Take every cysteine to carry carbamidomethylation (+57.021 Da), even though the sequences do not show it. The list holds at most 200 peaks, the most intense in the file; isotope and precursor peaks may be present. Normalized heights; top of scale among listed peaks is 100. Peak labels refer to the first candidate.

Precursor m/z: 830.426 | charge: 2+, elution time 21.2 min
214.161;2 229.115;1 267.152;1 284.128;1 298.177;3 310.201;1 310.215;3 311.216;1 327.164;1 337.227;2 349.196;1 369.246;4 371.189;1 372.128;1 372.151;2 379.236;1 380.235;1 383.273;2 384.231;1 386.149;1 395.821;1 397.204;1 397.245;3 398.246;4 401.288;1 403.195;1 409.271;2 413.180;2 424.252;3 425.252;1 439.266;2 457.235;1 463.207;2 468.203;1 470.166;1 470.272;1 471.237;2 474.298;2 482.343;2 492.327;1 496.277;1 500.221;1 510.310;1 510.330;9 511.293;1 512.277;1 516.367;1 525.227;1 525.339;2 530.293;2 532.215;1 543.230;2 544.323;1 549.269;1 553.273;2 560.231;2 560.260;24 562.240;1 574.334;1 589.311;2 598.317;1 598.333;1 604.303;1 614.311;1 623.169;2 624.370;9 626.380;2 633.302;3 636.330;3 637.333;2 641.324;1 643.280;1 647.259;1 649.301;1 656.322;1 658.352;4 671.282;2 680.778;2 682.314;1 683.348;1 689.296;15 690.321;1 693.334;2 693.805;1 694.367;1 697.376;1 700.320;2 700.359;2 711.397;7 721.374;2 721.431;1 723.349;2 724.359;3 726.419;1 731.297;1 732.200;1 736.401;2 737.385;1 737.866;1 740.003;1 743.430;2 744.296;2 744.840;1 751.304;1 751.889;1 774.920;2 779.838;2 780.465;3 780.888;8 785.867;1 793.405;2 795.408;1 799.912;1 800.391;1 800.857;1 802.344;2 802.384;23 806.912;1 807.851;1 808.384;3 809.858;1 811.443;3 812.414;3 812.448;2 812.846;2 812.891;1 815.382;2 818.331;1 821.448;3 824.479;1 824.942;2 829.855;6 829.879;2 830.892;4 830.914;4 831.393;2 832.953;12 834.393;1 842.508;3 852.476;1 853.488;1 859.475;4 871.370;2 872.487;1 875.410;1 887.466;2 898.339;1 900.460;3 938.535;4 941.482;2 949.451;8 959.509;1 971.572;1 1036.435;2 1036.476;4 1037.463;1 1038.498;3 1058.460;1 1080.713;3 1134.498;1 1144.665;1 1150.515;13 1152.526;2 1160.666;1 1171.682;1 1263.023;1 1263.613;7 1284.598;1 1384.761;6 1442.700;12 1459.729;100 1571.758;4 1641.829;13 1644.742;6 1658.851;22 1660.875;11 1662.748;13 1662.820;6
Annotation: 298.177 (b3), 369.246 (a4), 379.236 (b4-H2O), 386.149 (int. PCGA), 397.245 (b4), 424.252 (int. PVLN), 425.252 (int. PVLN isotope), 463.207 (y4), 510.330 (b5), 543.230 (y5-NH3), 560.260 (y5), 624.370 (b6), 658.352 (int. PVLNSF), 671.282 (y6-H2O), 689.296 (y6), 694.367 (b7-NH3), 711.397 (b7), 721.374 (y13-H2O 2+), 780.888 (y14 2+), 802.384 (y7), 949.451 (y8), 1036.476 (y9), 1150.515 (y10), 1263.613 (y11), 1442.700 (y13-NH3), 1459.729 (y13)
Candidates:
  VTPVLNSFLEPCGAR [99%]
Elemental formula: C73H118N20O22S
Calculated mass: 1658.8450 Da
Backbone bonds with an ion: 11 of 14
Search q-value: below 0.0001
Neutral mass: 1658.837 Da
Order taken from the database: C12-R15

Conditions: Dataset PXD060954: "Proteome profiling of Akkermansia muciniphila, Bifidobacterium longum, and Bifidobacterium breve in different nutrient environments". Organism(s): Akkermansia muciniphila ATCC BAA-835. Sample conditions: strain: ATCC BAA-835; treatment: monoculture; medium: BHI base medium; material: cell pellet; time: 24 h. Digested with trypsin. MS instrument: timsTOF Pro.